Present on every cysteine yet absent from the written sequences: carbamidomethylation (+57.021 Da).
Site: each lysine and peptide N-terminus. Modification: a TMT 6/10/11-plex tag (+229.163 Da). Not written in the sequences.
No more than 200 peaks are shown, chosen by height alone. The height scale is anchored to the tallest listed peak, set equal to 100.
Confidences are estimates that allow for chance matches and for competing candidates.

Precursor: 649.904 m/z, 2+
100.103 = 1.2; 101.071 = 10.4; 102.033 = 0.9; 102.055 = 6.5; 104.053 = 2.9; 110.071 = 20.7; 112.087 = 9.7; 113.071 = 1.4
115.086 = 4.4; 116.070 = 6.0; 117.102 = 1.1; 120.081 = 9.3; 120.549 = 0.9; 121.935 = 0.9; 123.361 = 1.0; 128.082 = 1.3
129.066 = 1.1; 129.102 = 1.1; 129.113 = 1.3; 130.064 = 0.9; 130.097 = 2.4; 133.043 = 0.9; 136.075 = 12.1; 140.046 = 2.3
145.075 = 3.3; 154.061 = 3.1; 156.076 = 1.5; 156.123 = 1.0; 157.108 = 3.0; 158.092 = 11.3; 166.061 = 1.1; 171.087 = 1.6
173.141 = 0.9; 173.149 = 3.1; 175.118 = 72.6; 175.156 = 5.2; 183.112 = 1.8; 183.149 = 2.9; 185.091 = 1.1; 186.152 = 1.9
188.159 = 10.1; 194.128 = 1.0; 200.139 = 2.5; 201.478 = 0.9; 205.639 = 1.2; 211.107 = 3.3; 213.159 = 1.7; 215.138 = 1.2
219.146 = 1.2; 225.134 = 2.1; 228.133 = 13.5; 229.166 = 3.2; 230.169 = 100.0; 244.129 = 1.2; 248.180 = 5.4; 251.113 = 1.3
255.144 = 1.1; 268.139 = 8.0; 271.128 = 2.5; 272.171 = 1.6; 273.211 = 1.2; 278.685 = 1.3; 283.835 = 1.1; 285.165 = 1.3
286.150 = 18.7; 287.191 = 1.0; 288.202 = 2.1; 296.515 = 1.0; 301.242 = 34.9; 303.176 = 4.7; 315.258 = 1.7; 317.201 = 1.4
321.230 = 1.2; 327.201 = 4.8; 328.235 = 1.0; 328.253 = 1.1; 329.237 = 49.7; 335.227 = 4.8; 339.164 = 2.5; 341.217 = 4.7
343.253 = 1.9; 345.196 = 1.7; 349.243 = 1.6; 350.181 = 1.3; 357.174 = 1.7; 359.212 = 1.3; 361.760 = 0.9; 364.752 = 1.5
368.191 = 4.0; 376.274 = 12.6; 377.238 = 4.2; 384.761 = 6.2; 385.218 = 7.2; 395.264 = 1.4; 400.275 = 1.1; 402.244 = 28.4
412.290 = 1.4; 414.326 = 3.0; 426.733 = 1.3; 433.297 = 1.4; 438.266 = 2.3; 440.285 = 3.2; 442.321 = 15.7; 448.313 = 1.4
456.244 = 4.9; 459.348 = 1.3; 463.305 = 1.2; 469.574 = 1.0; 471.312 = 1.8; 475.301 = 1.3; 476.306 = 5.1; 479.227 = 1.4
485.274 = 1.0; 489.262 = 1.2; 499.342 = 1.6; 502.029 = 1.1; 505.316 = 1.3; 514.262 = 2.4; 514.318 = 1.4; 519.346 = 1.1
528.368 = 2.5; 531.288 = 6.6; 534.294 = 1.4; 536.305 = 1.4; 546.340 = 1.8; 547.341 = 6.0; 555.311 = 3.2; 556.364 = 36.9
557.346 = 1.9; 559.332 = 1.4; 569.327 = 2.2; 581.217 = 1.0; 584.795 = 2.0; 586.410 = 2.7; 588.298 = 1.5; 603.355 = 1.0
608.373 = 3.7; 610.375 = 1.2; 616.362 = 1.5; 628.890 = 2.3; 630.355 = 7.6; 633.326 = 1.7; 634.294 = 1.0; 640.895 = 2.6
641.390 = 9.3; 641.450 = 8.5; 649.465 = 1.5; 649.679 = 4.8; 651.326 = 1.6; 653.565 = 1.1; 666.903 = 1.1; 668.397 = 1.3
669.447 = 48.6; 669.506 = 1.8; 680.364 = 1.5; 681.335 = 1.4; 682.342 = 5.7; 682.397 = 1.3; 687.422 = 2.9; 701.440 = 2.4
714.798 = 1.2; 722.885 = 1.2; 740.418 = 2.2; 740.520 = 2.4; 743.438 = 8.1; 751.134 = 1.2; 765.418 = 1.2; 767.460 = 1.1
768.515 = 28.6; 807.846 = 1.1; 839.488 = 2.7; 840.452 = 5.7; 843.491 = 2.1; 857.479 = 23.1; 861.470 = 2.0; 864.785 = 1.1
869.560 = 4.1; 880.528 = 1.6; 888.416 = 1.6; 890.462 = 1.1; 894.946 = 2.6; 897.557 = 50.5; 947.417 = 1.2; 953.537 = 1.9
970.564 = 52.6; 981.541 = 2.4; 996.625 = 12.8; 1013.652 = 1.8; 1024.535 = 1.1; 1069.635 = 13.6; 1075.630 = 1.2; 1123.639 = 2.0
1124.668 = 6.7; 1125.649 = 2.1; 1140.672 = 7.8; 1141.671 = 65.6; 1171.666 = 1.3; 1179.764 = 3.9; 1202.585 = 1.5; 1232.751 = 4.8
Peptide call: VINLVEVQR
Confidence: 99%
Monoisotopic mass: 1297.7921 Da | Matched intensity: 62% | Cleavages seen: 8 of 8 | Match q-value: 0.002 | Observed mass: 1297.793 Da | Termini: one end was not made by the enzyme | Stretches of unproven order: none
Fragment assignments:
175.118,y1+
303.176,y2+
402.244,y3+
531.288,y4+
630.355,y5+
743.438,y6+
857.479,y7+
970.564,y8+
329.237,b1+
442.321,b2+
556.364,b3+
669.447,b4+
768.515,b5+
897.557,b6+
996.625,b7+
157.108,y1-H2O+
158.092,y1-NH3+
285.165,y2-H2O+
286.150,y2-NH3+
385.218,y3-NH3+
514.262,y4-NH3+
840.452,y7-NH3+
953.537,y8-NH3+
880.528,b6-NH3+
301.242,a1+
414.326,a2+
528.368,a3+
641.450,a4+
740.520,a5+
869.560,a6+
640.895,precursor-H2O++
641.390,precursor-NH3++
200.139,int(IN-CO)
213.159,int(LV)
228.133,int(IN)
327.201,int(NLV)
339.164,int(EVQ-H2O)
341.217,int(INL)
357.174,int(EVQ)
440.285,int(INLV)
456.244,int(NLVE)
101.071,immonium Q
102.055,immonium E
112.087,immonium R-NH3
129.113,immonium R
230.169,tag ion

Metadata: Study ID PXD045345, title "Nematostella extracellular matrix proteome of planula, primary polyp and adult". Sample species: Nematostella vectensis. Experimental condition: material: decellularized mesoglea (extracellular matrix). Enzyme: trypsin. Spectra from Q Exactive.